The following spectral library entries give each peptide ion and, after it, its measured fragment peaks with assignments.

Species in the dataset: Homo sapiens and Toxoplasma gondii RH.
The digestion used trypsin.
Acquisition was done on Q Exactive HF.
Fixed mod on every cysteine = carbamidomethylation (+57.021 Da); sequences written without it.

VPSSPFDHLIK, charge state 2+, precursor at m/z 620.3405
(1043.552 100) y9
(869.488 91) y7
(956.522 54) y8
(807.398 52)
(779.376 42)
(791.374 34)
(610.300 32) int PFDHL
(894.408 30)
(881.422 26)
(758.396 26)
(625.349 24)
(810.405 24)
(793.466 23)
(1140.605 22) y10
(784.361 21)
(887.462 21)
(723.376 20)
(175.120 20)
(1000.534 20)
(687.384 20)
(689.367 19)
(570.805 19) y10²⁺
(896.436 19)
(709.343 18)
(863.404 16)
(129.103 16) y1-H2O
(772.429 16) y6
(510.342 15) y4
(581.298 15)
(601.872 14)
(136.076 14)
(503.297 13)
(469.759 13) y8-H2O²⁺
(963.450 12)
(637.304 12)
(926.573 12)
(120.081 11) imm F
(941.452 11)
(110.072 11) imm H
(861.447 10)
ID confidence: 0.99

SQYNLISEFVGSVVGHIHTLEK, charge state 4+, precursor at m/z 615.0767
(638.855 100) y12²⁺
(598.901 92)
(934.509 88) y8
(1033.576 83) y9
(2285.906 68)
(817.463 61)
(596.917 61)
(704.384 57)
(606.292 52) b5
(1276.696 48) y12
(627.343 34) y5
(877.484 33) y7
(580.886 31)
(589.265 23) b5-NH3
(688.892 21)
(788.409 20) b7-H2O
(740.432 20) y6
(298.140 19)
(610.342 17) y11²⁺
(888.484 17)
(591.303 14)
(493.208 14) b4
(588.277 13) b5-H2O
(517.796 13) y9²⁺ isotope
(490.287 12) y4
(517.299 12) y9²⁺
(120.081 11) imm F
(578.292 11) a5
(582.882 10)
(216.099 10) b2
(175.133 9)
(616.924 9)
(411.223 9)
(117.092 8)
(391.199 7) int YNL
(364.151 7) int SEF
(233.176 7)
(278.114 6) int YN
(226.119 6)
(476.275 6)
ID confidence: 0.99

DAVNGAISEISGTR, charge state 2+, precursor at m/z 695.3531
(1104.566 100) y11
(862.463 79) y8
(749.380 76) y7
(990.522 72) y10
(1217.611 27)
(1345.659 27)
(1087.524 26)
(933.496 24) y9
(1031.513 22)
(918.447 22)
(847.407 21)
(678.298 20)
(914.390 19)
(1039.514 18) b11-H2O
(684.347 16)
(660.341 15)
(875.410 13)
(662.328 12)
(1037.481 12)
(730.351 10)
(844.426 10)
(533.311 10) y5
(1130.569 9)
(841.405 9)
(760.380 9)
(947.466 9)
(631.277 8)
(613.305 7)
(774.388 7)
(175.119 7) y1
(420.222 6) y4
(782.399 6)
(542.258 5)
(891.417 5)
(187.072 4) b2
(136.076 4)
(877.976 4)
(826.406 4)
(715.355 4)
(586.287 4)
ID confidence: 0.99

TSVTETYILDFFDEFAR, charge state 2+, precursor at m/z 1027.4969
(1435.670 100)
(1159.558 100) y9
(1272.631 59) y10
(1046.456 52) y8
(931.437 45) y7
(1536.743 42) y12
(414.272 33)
(1321.860 23)
(974.753 21)
(522.269 14) y4
(515.323 13)
(597.344 11)
(615.358 10)
(732.847 8)
(493.263 6)
(387.242 5)
(541.298 5)
(523.283 5)
(325.151 5)
(483.754 4)
(302.151 4)
(343.162 4)
(486.311 3)
(270.146 3) b3-H2O
(314.136 3)
(371.189 3) b4-H2O
(268.167 3)
(175.119 3) y1
(200.139 2)
(129.100 2)
(183.114 2) int VT-H2O
(201.125 2) int VT
(213.087 2)
(120.081 2) imm F
(199.108 1)
(136.076 1) imm Y
(187.108 1) int SV
(252.136 1)
ID confidence: 0.98